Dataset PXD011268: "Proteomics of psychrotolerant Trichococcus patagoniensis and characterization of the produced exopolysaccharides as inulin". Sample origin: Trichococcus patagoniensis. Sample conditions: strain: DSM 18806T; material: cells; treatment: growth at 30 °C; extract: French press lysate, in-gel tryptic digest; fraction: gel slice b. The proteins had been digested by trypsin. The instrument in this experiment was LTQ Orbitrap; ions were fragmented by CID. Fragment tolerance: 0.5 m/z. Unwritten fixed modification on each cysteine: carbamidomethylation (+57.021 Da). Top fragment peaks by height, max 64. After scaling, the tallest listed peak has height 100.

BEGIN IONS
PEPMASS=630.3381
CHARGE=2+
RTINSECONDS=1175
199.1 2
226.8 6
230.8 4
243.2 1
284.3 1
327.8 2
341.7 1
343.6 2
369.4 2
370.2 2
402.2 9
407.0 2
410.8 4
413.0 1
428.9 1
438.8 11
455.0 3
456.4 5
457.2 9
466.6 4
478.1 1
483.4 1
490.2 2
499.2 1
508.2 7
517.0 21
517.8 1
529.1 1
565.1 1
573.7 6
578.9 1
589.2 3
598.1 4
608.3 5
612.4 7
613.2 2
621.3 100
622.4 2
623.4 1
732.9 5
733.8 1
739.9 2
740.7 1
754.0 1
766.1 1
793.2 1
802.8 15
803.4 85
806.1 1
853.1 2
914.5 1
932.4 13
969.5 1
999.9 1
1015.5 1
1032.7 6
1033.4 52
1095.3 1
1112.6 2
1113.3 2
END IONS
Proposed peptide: ILTEPNNAM[Oxidation]LK (confident, 99%)
Calculated monoisotopic mass: 1258.6591 Da; Mass error: +2.0 ppm; Cleavages seen: 5 of 10; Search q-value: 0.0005; Organism: Trichococcus patagoniensis; Neutral mass: 1258.662 Da; Order not shown by the fragments: P5-A8, M9-K11
Labelled peaks: y3 at 407.0, y7 at 803.4, y7++ at 402.2, y8 at 932.4, y8++ at 466.6, y9 at 1033.4, y9++ at 517.0, y10++ at 573.7, b4 at 457.2, y9-H2O++ at 508.2, precursor-H2O++ at 621.3